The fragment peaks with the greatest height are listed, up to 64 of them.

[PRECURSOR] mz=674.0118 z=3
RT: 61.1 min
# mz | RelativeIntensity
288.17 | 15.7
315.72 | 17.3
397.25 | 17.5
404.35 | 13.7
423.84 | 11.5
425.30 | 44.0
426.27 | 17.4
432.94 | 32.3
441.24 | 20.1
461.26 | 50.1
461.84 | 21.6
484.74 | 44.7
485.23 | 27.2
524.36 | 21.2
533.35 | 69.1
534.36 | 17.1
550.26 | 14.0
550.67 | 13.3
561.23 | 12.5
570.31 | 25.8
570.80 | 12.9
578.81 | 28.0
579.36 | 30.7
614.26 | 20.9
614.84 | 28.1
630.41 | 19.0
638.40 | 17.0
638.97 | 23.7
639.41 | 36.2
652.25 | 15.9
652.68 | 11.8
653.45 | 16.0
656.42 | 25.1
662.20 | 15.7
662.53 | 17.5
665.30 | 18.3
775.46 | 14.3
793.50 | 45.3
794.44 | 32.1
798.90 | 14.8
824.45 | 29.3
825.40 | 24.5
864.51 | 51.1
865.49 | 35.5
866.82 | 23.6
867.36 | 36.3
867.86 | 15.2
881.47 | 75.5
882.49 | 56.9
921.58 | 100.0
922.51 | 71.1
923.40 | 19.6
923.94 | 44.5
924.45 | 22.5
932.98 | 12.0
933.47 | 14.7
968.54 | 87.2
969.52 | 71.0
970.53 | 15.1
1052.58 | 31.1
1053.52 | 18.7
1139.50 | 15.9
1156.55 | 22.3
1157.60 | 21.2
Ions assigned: [(288.17, "y2"), (404.35, "b1"), (425.30, "y3"), (426.27, "y3 M+1"), (441.24, "y8^2"), (484.74, "y9^2"), (524.36, "y4"), (533.35, "b2"), (534.36, "b2 M+1"), (550.26, "y10^2"), (578.81, "y11^2"), (614.26, "y12^2"), (630.41, "b3"), (775.46, "b4-18"), (793.50, "b4"), (824.45, "y7"), (864.51, "b5"), (865.49, "b5 M+1"), (867.36, "b14^2"), (881.47, "y8"), (921.58, "b6"), (922.51, "b6 M+1"), (923.94, "b15^2"), (968.54, "y9"), (1052.58, "b7"), (1053.52, "b7 M+1"), (1156.55, "y11")]
ID: [TMTpro]-VEPYAGMSGGDQVHLR, probability 99%
Modified residues: a TMTpro tag on the N-terminus; Theoretical neutral mass: 2019.0168 Da; Share of listed intensity explained: 54%; Organism: Streptomyces formicae; Residues whose order the peaks leave open: G10-Q12

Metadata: The sample was sourced from Streptomyces formicae. Sample conditions: material: whole-cell biomass; medium: SFM agar; time: 5 days growth. Cleaved with trypsin. MS2 spectra: CID, acquired on Orbitrap Eclipse. Expect fragment mass errors of up to 0.5 m/z.